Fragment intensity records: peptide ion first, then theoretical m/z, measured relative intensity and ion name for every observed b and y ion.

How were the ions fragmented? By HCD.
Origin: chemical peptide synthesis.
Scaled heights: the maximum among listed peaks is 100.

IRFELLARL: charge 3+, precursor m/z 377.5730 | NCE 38
132.102[7] y1
270.192[35] b2
359.240[100] y3
417.261[11] b3
472.324[57] y4
546.303[65] b4
585.408[8] y5
659.388[8] b5

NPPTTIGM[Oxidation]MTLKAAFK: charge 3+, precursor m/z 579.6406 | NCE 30
147.113[32] y1
183.113[2] y3++
212.103[18] b2
294.181[12] y2
436.255[7] y4
455.265[2] y8++
528.783[2] y9++
557.293[45] y10++
564.350[11] y5
613.835[28] y11++
624.335[2] b6
664.359[35] y12++
677.434[3] y6
714.883[26] y13++
763.409[100] y14++
778.482[11] y7
811.936[4] y15++
909.523[10] y8
1113.579[12] y10

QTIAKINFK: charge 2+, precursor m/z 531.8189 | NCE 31
147.113[45] y1
230.114[26] b2
294.181[31] y2
343.198[4] b3
360.724[18] y6++
408.224[42] y3
414.235[3] b4
417.266[17] y7++
458.766[5] b8++
467.790[13] y8++
521.308[59] y4
649.403[53] y5
720.440[100] y6
833.524[86] y7
916.525[12] b8
934.572[20] y8

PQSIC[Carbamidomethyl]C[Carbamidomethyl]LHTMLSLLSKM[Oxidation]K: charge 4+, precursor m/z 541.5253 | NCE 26
147.113[17] y1
226.119[50] b2
255.141[13] y4++
294.148[13] y2
311.683[22] y5++
313.151[3] b3
368.225[13] y6++
411.741[7] y7++
422.243[5] y3
435.574[5] y11+++
498.723[5] b8++
509.275[100] y4
549.247[16] b9++
579.955[15] y14+++
584.327[18] y10++
614.767[23] b10++
617.650[14] y15+++
622.359[63] y5
646.661[65] y16+++
652.857[21] y11++
671.309[36] b11++
672.996[4] b17+++
689.347[6] y17+++
714.825[59] b12++
735.443[15] y6
771.367[14] b13++
789.414[26] y13++
822.475[6] y7
869.430[34] y14++

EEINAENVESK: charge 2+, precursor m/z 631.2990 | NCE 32
147.113[17] y1
234.145[34] y2
259.092[85] b2
363.187[24] y3
372.177[6] b3
388.693[2] y7++
462.256[17] y4
486.219[3] b4
502.256[6] y9++
557.257[3] b5
576.299[36] y5
686.299[2] b6
705.341[48] y6
776.378[69] y7
890.421[100] y8
1003.505[35] y9
1132.548[2] y10

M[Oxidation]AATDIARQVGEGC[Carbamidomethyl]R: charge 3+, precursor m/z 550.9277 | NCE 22
175.119[3] y1
219.080[37] b2
290.117[17] b3
391.165[3] b4
392.171[4] y3
423.711[1] b8++
481.235[5] y8++
487.740[8] b9++
506.192[4] b5
516.754[15] y9++
537.274[12] b10++
565.785[2] b11++
573.296[22] y10++
578.235[21] y5
630.306[1] b12++
630.809[26] y11++
677.304[1] y6
681.333[75] y12++
716.852[100] y13++
752.370[27] y14++
846.414[1] b8

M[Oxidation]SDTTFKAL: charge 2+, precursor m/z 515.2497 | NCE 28
132.102[81] y1
203.139[100] y2
235.075[99] b2
290.179[2] y5++
331.234[87] y3
340.703[3] y6++
350.102[48] b3
414.184[8] b7++
449.702[37] b8++
451.149[27] b4
478.302[65] y4
552.197[17] b5
579.350[76] y5
680.398[65] y6
699.265[26] b6
795.425[74] y7
827.360[15] b7
882.457[62] y8
898.398[29] b8

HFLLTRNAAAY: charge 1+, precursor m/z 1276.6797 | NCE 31
285.135[100] b2
398.219[85] b3
511.303[71] b4
612.350[23] b5
665.337[30] y6
766.384[27] y7
768.452[78] b6
879.468[13] y8
882.494[41] b7
953.532[19] b8
992.552[25] y9
1024.569[25] b9
1095.606[62] b10
1139.621[19] y10

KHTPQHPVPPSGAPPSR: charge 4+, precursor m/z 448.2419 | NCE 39
175.119[41] y1
228.632[42] y4++
262.151[8] y2
266.161[5] b2
359.204[84] y3
365.193[6] b6++
367.209[5] b3
456.257[100] y4
463.254[19] b8++
511.780[6] b9++
584.315[10] y6
712.376[8] y14++
729.379[8] b6
925.500[24] b8